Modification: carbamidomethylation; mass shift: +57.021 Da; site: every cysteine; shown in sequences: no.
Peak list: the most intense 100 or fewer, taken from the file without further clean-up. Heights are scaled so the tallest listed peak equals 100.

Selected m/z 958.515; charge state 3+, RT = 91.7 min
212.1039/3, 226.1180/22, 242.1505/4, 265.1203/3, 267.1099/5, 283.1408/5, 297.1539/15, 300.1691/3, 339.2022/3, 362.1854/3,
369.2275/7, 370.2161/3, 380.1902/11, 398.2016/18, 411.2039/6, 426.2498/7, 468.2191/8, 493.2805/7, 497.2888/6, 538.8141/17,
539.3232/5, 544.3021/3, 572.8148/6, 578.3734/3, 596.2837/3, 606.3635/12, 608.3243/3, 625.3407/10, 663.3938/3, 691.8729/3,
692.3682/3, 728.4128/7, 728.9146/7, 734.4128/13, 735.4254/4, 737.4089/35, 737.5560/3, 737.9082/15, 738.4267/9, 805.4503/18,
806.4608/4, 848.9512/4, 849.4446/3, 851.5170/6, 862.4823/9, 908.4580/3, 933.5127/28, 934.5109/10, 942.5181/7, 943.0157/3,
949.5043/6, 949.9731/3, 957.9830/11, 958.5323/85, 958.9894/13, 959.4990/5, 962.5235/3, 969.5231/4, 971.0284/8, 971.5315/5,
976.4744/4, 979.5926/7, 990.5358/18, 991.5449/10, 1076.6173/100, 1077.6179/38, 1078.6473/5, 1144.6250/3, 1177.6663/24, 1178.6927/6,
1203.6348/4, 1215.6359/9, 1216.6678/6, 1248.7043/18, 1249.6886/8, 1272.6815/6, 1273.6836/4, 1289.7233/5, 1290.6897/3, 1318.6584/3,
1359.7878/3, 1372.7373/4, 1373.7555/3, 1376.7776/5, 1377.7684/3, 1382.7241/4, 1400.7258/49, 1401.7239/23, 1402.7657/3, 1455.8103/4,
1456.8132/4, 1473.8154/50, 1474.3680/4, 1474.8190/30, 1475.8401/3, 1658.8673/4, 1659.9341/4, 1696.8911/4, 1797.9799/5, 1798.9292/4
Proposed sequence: HELLLGAAGAGPGAGQPQATPGALLQAGPPR (0.99)
Formula: C126H205N39O38 | Calculated mass: 2872.5308 Da | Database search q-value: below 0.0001 | From protein: U5 small nuclear ribonucleoprotein 40 kDa protein (Snrnp40, A0A8C2LIM2) | Residues whose order the peaks leave open: H1-E2, P21-A23, P29-R31
Ion assignments:
- y11, 1076.6173
- y15, 1473.8154
- b16, 1400.7258
- y11 isotope, 1077.6179
- y15^2, 737.4089
- y15 isotope, 1474.8190
- b10, 933.5127
- y12, 1177.6663
- b16 isotope, 1401.7239
- internal QP, 226.1180
- internal PQAT, 398.2016
- b11, 990.5358
- y13, 1248.7043
- b8, 805.4503
- y11^2, 538.8141
- y15^2 isotope, 737.9082
- internal PQA, 297.1539
- b7, 734.4128
- b5, 606.3635
- b3, 380.1902
- b11 isotope, 991.5449
- b10 isotope, 934.5109
- y6, 625.3407
- b14, 1215.6359
- y7, 738.4267
- b9, 862.4823
- y21^2, 971.0284
- b4, 493.2805
- y3, 369.2275
- y4, 426.2498
- y15-H2O^2, 728.4128
- y20^2, 942.5181
- y15-H2O^2 isotope, 728.9146
- b13^2, 572.8148
- y5, 497.2888
- y8, 851.5170
- b15, 1272.6815
- y21^2 isotope, 971.5315
- b2, 267.1099
- y14, 1376.7776
- internal GQP, 283.1408
- y15-NH3, 1456.8132
- y17, 1658.8673
- internal LQ, 242.1505
- y15-H2O, 1455.8103
- b19^2, 848.9512
- b16-H2O, 1382.7241
- b8 isotope, 806.4608
- a16, 1372.7373
- b15 isotope, 1273.6836
- b19, 1696.8911
- y20^2 isotope, 943.0157
- b13, 1144.6250
- internal GPG, 212.1039
- b14^2, 608.3243
- y10-NH3, 962.5235
- b16-H2O^2, 691.8729
- b16-H2O^2 isotope, 692.3682
- b12^2, 544.3021
- b6, 663.3938
- internal PGAL, 339.2022
- b3-H2O, 362.1854

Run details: The sample was obtained from Cricetulus griseus. Conditions of this sample: strain: CHO-K1 (monoclonal antibody producing); material: cells; medium: SFM-II; treatment: temperature shift to 31 °C. Proteins were subjected to digestion with trypsin. Data were collected with HCD fragmentation on Orbitrap Eclipse.